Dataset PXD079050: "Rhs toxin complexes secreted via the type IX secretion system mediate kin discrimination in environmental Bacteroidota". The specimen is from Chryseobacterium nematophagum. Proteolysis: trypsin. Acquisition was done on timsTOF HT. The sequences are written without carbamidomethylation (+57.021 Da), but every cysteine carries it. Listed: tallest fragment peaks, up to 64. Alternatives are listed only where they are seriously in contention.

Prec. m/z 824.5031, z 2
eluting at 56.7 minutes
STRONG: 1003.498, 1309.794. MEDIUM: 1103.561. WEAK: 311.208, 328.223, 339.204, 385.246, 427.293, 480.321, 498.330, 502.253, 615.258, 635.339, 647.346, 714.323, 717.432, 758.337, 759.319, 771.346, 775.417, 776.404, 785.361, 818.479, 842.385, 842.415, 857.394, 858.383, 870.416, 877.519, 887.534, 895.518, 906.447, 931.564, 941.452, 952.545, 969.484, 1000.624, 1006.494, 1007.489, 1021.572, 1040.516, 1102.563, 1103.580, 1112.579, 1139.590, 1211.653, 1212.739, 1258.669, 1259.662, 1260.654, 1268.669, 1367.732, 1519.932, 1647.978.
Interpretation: GAPIPPAILGPQLLYK [fairly confident]
Formula: C80H130N18O19 | Monoisotopic mass: 1646.9760 Da | Precursor error: +9.5 ppm | Explained intensity: 44% | Cleavages seen: 6 of 15 | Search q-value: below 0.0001 | Measured neutral mass: 1646.992 Da
Peaks accounted for: 818.48 y7, 931.56 y8, 1212.74 y11, 1309.79 y12, 1519.93 y14, 339.20 b4, 717.43 b8, 887.53 b10, 311.21 a4, 1647.98 p
Likely also present: TLIVAPQTAGCVGVVPMQCLQVK, 3+, precursor 823.77. Ions: 328.22 b3, 427.29 b4, 498.33 b5, 775.42 y6, 952.55 b10, 1112.58 b11, 1211.65 b12, 1258.67 y11, 1268.67 b13, 1367.73 b14